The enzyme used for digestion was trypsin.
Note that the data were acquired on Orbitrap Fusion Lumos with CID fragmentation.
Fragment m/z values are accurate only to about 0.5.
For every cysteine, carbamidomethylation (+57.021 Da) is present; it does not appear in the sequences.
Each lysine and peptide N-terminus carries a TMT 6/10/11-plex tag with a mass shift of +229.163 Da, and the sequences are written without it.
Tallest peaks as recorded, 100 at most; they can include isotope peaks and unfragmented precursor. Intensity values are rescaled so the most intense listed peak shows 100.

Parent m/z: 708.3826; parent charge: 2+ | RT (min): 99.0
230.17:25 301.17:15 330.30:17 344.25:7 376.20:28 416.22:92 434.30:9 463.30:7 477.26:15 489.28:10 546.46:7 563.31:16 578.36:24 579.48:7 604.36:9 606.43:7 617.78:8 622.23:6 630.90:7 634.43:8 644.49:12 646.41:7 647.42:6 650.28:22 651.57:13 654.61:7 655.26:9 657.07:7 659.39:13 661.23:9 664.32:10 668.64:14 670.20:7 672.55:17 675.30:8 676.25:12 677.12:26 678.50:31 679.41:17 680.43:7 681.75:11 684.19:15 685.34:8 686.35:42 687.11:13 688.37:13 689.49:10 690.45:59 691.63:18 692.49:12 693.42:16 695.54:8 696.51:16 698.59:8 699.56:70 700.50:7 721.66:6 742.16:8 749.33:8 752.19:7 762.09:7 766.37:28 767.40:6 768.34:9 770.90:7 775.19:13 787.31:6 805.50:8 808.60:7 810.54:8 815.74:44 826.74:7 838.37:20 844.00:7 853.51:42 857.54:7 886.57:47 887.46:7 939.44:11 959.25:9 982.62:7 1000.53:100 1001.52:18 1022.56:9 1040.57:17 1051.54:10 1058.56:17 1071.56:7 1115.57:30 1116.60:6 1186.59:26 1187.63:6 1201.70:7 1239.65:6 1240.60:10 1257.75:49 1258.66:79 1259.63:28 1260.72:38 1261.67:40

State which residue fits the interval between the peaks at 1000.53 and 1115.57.
The step is 115.04; aspartate (D) has residue mass 115.03 and matches it.

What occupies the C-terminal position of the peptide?
Lysine (K)

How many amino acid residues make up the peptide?
Number of residues: 9.

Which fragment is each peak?
- y1, 376.20
- y2, 477.26
- y3, 578.36
- y5, 766.37
- y6, 853.51
- y7, 1000.53
- y8, 1115.57
- b1, 301.17
- b2, 416.22
- b3, 563.31
- b4, 650.28
- b6, 838.37
- b7, 939.44
- b8, 1040.57
- y5-17, 749.33
- y7-18, 982.62
- b8-18, 1022.56
- p-18^2, 699.56
- y3 iso1, 579.48
- y5 iso1, 767.40
- y7 iso1, 1001.52
- y8 iso1, 1116.60

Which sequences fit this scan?
ADFSGMTTK - firm

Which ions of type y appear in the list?
y1, y2, y3, y5, y6, y7 and y8.

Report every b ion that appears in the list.
b1, b2, b3, b4, b6, b7 and b8.

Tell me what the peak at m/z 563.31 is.
The peak at m/z 563.31 is the ion b3, which here means the first 3 residues (ADF), charge 1+.

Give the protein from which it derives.
Serpin B8 (Serpinb8, O08800), residues 297 to 305.